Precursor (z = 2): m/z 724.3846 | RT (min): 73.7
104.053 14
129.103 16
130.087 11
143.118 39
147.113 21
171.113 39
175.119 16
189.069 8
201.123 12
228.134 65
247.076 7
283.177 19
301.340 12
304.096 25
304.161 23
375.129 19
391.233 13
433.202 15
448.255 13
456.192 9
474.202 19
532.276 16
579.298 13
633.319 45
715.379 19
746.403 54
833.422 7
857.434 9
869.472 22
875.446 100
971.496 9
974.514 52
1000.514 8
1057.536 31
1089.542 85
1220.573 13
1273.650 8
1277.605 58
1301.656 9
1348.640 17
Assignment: ELIREVEMGPFK
P(correct): 0.90
Mods: none | Elemental formula: C65H106N16O19S | Monoisotopic mass: 1446.7541 Da | Precursor error: +0.4 ppm | Matched intensity: 19% | Bond coverage: 4 of 11 | Protein: Cullin-associated NEDD8-dissociated protein 1 (Cand1, Q6ZQ38) | Position in protein: 1061-1072 | Organism: Mus musculus | Stretches of unproven order: E1-E7, P10-F11
Assigned peaks: 147.113 y1; 391.233 y3; 448.255 y4; 579.298 y5; 869.472 b7; 1000.514 b8; 1057.536 b9; 1301.656 b11; 129.103 y1-H2O; 130.087 y1-NH3; 715.379 precursor-H2O++; 104.053 immonium M
Likely also present: VAGMDVELTVEER (2+), giving 171.113 b2; 175.119 y1; 228.134 b3; 304.161 y2; 433.202 y3; 474.202 b5; 532.276 y4; 633.319 y5; 746.403 y6; 875.446 y7; 974.514 y8; 1089.542 y9; 1277.605 y11; 1348.640 y12

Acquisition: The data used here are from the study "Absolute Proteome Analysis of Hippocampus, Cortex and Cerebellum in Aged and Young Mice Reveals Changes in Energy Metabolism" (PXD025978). Taxon: Mus musculus. Experimental condition: strain: C57BL/10J; extract: SDS lysate, MED FASP LysC and trypsin digest. Digestion was done with trypsin. Acquisition details: instrument Q Exactive HF, fragmentation HCD.